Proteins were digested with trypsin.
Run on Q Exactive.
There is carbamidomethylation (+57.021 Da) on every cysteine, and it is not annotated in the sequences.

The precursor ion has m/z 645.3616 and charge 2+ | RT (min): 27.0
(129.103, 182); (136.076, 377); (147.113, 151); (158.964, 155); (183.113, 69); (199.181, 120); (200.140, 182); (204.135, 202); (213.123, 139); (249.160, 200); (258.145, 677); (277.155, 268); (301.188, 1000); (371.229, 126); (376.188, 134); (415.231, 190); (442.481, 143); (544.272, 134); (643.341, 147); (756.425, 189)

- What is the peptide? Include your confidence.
  SGLLYLVENPGK
Probability correct: 0.99

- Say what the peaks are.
  147.11: y1 | 204.14: y2 | 301.19: y3 | 415.23: y4 | 544.27: y5 | 643.34: y6 | 756.43: y7 | 258.15: b3 | 371.23: b4 | 129.10: y1-H2O | 249.16: LY-CO internal | 277.16: LY internal | 136.08: Imm-Y

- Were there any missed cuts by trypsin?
  Zero.